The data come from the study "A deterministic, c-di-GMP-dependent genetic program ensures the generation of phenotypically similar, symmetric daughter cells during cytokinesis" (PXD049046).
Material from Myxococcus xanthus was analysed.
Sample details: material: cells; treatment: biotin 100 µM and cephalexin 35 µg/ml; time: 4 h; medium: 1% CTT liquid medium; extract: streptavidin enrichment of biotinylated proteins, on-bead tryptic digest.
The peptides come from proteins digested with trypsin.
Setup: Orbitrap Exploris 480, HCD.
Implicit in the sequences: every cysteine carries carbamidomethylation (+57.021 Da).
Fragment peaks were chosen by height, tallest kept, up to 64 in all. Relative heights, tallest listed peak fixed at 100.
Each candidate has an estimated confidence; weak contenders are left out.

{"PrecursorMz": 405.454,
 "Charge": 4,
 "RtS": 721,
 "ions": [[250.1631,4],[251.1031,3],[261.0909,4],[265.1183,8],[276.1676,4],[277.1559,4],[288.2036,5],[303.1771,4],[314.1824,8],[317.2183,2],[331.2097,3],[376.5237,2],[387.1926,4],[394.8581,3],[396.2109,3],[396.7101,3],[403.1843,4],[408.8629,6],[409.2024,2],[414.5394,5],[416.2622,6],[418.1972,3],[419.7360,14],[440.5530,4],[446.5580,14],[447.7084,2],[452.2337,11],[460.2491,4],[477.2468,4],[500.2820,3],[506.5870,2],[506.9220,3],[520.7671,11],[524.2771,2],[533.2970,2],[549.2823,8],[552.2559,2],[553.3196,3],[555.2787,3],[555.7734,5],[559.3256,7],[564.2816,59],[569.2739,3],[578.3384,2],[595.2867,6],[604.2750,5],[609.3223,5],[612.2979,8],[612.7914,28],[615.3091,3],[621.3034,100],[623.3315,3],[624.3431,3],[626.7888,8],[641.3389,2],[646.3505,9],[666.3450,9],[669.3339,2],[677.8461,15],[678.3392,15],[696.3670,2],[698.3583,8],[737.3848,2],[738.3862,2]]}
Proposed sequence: TYLNSSDREHLQR
Confidence in the match: 99%
Mods: none
Chemical formula: C67H107N23O24
Bonds covered: 10 of 12
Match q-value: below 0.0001
Neutral mass: 1617.787 Da
Peak assignments:
265.12,b2
277.16,int(YL)
303.18,y2
376.52,y9^3
414.54,y10^3
416.26,y3
419.74,y6^2
452.23,y11^3
477.25,y7^2
506.59,y12^3
506.92,y12^3 13C
520.77,y8^2
553.32,y4
555.28,y9-H2O^2
555.77,y9-NH3^2
564.28,y9^2
612.30,y10-H2O^2
612.79,y10-NH3^2
621.30,y10^2
669.33,y11-NH3^2
677.85,y11^2